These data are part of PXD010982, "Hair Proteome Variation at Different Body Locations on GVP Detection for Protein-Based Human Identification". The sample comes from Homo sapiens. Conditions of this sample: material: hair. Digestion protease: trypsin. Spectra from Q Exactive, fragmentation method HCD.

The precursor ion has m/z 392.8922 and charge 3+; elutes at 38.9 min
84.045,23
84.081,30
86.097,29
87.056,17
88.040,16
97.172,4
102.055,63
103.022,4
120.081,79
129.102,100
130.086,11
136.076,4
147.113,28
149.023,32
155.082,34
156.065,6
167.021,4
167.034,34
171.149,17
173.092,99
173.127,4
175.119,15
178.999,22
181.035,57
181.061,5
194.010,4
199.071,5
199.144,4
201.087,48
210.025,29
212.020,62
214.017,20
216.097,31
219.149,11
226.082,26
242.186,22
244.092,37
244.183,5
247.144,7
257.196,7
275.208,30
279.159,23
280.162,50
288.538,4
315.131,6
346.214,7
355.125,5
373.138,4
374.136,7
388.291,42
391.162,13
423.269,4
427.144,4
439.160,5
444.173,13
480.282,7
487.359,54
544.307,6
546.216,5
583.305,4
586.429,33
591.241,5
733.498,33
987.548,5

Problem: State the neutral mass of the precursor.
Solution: The value is 1175.655 Da, the product of (m/z − 1.00728) and 3.

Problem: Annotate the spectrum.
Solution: {"84.05": "E-H2O immonium", "84.08": "K-NH3 immonium", "86.10": "L/I immonium", "87.06": "N immonium", "102.06": "E immonium", "120.08": "F immonium", "129.10": "y(1)-H2O", "130.09": "y(1)-NH3", "147.11": "y(1)", "173.09": "a(2)", "201.09": "b(2)", "244.18": "y(4)++", "257.20": "y(2)-H2O", "275.21": "y(2)", "315.13": "b(3)", "346.21": "internal-FVV", "355.13": "internal-ENE-H2O", "373.14": "internal-ENE", "388.29": "y(3)", "391.16": "internal-NEF", "427.14": "b(4)-NH3", "444.17": "b(4)", "480.28": "y(8)-NH3++", "487.36": "y(4)", "544.31": "y(9)-H2O++", "586.43": "y(5)", "591.24": "b(5)", "733.50": "y(6)"}

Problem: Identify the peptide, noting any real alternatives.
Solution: AENEFVVLKK
Reliability: confident
Competing matches: nothing close

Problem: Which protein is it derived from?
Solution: Keratin, type II cytoskeletal 73 (KRT73, Q86Y46), residues 232 to 241 (shared; other genes: 5).

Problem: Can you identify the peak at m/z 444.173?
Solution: m/z: 444.173 | Ion: b(4) | Description: the first 4 residues (AENE), charge 1+

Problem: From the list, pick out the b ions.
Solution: b2, b3, b4 and b5.

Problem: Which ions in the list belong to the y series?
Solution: y1, y2, y3, y4, y5 and y6.